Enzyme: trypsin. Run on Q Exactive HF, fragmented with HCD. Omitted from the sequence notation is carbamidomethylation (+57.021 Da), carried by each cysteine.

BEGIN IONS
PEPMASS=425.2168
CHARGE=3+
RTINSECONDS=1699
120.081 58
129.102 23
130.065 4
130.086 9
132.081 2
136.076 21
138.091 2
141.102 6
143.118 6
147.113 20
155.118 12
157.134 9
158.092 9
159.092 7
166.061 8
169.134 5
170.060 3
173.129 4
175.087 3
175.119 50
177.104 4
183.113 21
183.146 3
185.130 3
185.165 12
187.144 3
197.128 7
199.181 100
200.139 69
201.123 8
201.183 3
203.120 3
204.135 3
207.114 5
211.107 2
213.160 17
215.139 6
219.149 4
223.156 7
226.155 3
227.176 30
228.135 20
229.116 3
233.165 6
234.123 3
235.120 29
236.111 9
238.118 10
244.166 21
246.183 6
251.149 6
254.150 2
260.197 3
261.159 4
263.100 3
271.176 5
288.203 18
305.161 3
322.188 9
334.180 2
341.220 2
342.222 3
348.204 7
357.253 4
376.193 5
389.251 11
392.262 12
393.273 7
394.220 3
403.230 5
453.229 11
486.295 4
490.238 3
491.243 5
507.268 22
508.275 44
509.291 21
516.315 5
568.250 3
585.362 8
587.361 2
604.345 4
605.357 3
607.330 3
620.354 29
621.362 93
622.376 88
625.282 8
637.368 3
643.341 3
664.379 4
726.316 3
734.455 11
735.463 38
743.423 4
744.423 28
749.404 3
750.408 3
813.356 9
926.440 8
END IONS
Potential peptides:
1. IPHISTGDMFR (90%)
Mods: none; Elemental formula: C56H88N16O16S; Calculated monoisotopic mass: 1272.6285 Da; Explained intensity: 14%; Backbone bonds with an ion: 8 of 10
Marked peaks: 120.081 (imm. F), 175.119 (y1), 453.229 (y3), 322.188 (y2), 813.356 (y7), 158.092 (y1-NH3), 926.440 (y8), 625.282 (y5), 348.204 (b3), 183.146 (a2), 305.161 (y2-NH3), 568.250 (y4), 726.316 (y6)